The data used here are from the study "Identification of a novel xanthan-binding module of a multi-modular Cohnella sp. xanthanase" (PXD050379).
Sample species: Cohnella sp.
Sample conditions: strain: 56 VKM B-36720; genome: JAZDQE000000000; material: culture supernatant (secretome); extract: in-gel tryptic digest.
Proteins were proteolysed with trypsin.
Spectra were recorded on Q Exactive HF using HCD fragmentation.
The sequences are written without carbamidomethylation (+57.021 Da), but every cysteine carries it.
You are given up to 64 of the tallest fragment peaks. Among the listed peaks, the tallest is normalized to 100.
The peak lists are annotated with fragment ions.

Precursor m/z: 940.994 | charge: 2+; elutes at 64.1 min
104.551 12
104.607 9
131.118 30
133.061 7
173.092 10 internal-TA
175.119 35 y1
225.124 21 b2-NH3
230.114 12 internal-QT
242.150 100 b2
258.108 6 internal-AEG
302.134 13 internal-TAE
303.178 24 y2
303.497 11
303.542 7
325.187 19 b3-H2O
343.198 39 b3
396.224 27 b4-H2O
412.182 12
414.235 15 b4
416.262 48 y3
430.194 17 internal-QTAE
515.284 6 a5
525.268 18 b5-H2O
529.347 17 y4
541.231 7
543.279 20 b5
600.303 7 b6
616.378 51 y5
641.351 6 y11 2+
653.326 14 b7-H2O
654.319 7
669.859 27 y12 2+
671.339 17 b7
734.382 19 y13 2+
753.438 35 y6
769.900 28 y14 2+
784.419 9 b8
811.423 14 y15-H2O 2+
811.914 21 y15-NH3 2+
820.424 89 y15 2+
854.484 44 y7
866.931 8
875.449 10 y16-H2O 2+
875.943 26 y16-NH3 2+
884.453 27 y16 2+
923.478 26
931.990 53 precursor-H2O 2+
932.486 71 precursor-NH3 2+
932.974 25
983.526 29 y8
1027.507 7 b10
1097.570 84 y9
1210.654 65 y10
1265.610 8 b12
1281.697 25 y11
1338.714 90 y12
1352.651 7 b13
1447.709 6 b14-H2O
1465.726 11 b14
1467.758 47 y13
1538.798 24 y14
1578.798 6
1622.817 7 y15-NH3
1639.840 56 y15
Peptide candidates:
  IQTAEGALNETHSILQR (99%)
PTMs: none
Elemental formula: C79H133N25O28
Intensity explained: 90%
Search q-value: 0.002
From protein: Flagellin (KB449_35815, A0ABT6TU15)
Observed mass: 1879.973 Da
Cleavage: one end was not made by the enzyme
Residues the ladder does not order: none